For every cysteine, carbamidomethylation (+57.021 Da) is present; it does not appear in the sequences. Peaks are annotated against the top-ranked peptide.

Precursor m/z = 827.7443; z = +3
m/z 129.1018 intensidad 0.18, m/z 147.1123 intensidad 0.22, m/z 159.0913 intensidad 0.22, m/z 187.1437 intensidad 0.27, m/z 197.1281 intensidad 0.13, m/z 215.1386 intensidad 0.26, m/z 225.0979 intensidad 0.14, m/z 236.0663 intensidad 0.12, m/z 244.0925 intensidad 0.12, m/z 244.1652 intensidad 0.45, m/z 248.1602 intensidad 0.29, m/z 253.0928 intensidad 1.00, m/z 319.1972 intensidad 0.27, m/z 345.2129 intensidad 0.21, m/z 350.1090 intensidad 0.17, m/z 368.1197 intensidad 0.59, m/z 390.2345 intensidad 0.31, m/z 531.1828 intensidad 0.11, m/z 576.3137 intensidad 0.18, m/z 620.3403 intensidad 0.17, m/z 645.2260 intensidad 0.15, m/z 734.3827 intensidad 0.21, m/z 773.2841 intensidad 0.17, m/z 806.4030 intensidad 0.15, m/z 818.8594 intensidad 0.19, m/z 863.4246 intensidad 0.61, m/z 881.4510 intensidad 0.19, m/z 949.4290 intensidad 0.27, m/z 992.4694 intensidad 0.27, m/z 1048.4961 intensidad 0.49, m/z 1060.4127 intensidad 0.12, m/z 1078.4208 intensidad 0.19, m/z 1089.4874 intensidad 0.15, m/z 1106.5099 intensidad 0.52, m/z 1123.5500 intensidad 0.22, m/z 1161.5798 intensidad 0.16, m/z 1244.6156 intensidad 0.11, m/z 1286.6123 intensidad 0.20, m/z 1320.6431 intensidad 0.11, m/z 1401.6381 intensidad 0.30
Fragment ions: 147.1123 -> y1; 244.1652 -> y2; 345.2129 -> y3; 620.3403 -> y6; 806.4030 -> y8; 863.4246 -> y9; 992.4694 -> y10; 1106.5099 -> y11; 1320.6431 -> y13; 215.1386 -> b2; 949.4290 -> b9; 1048.4961 -> b10; 1161.5798 -> b11; 129.1018 -> y1-H2O; 1089.4874 -> y11-NH3; 197.1281 -> b2-H2O; 1244.6156 -> b12-H2O; 187.1437 -> a2; 244.0925 -> internal NE
What it could be:
1. ITESM[+15.9949]DKGAVITLNEGGEGFATPK	99%
Mods: oxidation on M5; Molecular formula: C106H173N27O39S; Error: +0.2 ppm; Bonds covered: 12 of 23; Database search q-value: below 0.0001; Measured neutral mass: 2480.211 Da
Looks chimeric with: DHDYNQFSAWAATK (2+, m/z 827.37): 248.1602 -> y2; 253.0928 -> b2; 319.1972 -> y3; 368.1197 -> b3; 390.2345 -> y4; 531.1828 -> b4; 576.3137 -> y5; 645.2260 -> b5; 734.3827 -> y7; 773.2841 -> b6; 881.4510 -> y8; 1078.4208 -> b9; 1123.5500 -> y10; 1286.6123 -> y11; 1401.6381 -> y12

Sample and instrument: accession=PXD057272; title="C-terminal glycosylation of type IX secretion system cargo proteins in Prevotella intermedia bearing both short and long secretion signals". Taxonomy: Prevotella intermedia ATCC 25611 = DSM 20706. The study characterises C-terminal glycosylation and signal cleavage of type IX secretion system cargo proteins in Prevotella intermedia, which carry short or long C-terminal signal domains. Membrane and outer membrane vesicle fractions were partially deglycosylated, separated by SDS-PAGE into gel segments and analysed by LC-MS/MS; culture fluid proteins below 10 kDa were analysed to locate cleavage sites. Conditions of this sample: strain: ATCC 25611; medium: brain-heart infusion and tryptic soy broth with hemin, vitamin K and cysteine; time: 24 h growth. Proteins were digested with trypsin. Instrument = Orbitrap Fusion Lumos.